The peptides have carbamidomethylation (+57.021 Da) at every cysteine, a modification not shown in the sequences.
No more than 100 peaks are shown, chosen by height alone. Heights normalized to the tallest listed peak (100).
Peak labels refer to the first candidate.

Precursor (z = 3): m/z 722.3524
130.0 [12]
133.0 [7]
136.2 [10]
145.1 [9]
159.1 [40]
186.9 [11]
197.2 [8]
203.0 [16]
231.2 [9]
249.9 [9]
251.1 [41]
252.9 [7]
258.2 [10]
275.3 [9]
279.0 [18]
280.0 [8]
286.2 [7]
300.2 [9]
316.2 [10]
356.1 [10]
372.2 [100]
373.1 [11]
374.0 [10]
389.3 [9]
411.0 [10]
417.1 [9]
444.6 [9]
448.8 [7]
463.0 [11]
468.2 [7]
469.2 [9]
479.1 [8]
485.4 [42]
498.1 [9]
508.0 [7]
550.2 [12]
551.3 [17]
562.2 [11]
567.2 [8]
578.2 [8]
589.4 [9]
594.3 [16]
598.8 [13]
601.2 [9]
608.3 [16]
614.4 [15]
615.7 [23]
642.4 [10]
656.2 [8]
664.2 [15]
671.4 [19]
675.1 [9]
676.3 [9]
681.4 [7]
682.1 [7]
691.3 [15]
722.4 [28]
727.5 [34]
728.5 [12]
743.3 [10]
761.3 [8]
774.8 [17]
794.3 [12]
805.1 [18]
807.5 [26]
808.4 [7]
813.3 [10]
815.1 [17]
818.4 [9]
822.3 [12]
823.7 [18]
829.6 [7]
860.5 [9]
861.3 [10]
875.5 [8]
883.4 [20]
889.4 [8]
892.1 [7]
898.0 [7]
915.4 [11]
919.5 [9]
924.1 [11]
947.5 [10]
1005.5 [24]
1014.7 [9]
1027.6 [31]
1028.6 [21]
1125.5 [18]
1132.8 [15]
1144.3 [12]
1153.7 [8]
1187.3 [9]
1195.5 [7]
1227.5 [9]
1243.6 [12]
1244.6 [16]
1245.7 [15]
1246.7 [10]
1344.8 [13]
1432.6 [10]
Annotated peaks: 275.3 = y3, 372.2 = y4, 485.4 = y5, 614.4 = y6, 727.5 = y7, 1027.6 = y9, 1244.6 = y11, 822.3 = b7, 691.3 = b6-H2O, 251.1 = a2, 594.3 = b5 or y10^2+, 159.1 = W immonium, 373.1 = y4 iso1, 728.5 = y7 iso1, 1028.6 = y9 iso1, 1245.7 = y11 iso1
Peptide matches:
1. FMVDTDIVGCNWLELPAGK 99%
Modifications: only the fixed ones
Precursor error: +1.0 ppm
Explained intensity: 31%
Cleavages seen: 8 of 18
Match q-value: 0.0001
Measured neutral mass: 2164.035 Da
Order not shown by the fragments: F1-I7, G9-C10, N11-W12, A17-K19

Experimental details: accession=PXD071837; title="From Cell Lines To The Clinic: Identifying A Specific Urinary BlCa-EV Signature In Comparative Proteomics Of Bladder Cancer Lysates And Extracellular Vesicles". organism=Homo sapiens. Digestion: trypsin. Tandem mass spectra were obtained on Orbitrap Eclipse by means of HCD fragmentation. Fragment tolerance: 0.5 m/z.